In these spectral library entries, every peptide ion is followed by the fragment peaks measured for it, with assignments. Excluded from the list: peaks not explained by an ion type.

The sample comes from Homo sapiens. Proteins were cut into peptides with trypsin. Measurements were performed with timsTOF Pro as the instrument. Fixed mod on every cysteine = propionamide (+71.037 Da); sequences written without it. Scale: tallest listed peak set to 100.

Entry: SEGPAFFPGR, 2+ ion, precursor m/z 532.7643
274.1027 8 b3
312.1694 9 y5^2+
329.1955 39 y3
396.2129 22 y7^2+
458.2485 7 y4-H2O
476.2621 52 y4
623.3315 100 y5
694.3668 68 y6
791.4258 15 y7
848.4400 84 y8
Probability correct: 99%

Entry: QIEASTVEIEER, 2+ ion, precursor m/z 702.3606
353.1837 14 b3-H2O
354.1679 39 b3-NH3
371.1905 19 b3
424.2190 14 b4-H2O
425.2044 27 b4-NH3
433.2045 17 y3
546.2889 31 y4
675.3281 65 y5
693.3485 97 prec-H2O^2+
774.3989 47 y6
875.4448 44 y7
962.4794 100 y8
1033.5153 47 y9
1162.5576 71 y10
Probability correct: 99%

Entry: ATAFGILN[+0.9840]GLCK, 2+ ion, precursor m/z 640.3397
276.1366 10 internal AFG
321.1610 26 y2
389.2177 5 internal AFGI
430.2061 4 b5-H2O
434.2424 6 y3
491.2678 37 y4
518.7803 10 y9^2+
533.3093 8 a6
543.2958 10 b6-H2O
561.3039 17 b6
595.8167 4 y11-H2O^2+
606.2937 33 y5
719.3777 84 y6
832.4573 22 y7
889.4833 100 y8
1036.5437 27 y9
1037.5504 32 y9 isotope
1107.5865 30 y10
Probability correct: 99%

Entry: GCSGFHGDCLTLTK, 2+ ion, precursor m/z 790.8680
248.1609 26 y2
376.1269 18 b4
462.2919 26 y4
529.7635 28 y9^2+
601.7427 26 b11-H2O^2+
631.8141 26 y11^2+
632.2559 20 a6
632.3130 28 y11^2+ isotope
660.2542 75 b6
675.3250 49 y12^2+
749.4178 30 y6
762.3506 17 y13^2+
781.8625 100 prec-H2O^2+
782.3521 57 prec-NH3^2+
832.3038 24 b8
864.4448 15 y7
921.4704 66 y8
1058.5232 44 y9
1059.5316 46 y9 isotope
1119.4301 27 b10
1202.4603 17 b11-H2O
1220.4863 20 b11
1333.5667 23 b12
Probability correct: 99%

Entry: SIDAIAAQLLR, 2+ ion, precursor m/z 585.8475
316.1512 22 b3
369.1772 6 b4-H2O
384.2592 3 y3-NH3
387.1892 14 b4
401.2892 9 y3
529.3476 20 y4
571.3126 4 b6
600.3865 36 y5
654.3898 3 y6-NH3
671.4208 100 y6
784.4992 42 y7
855.5380 36 y8
970.5669 82 y9
Probability correct: 99%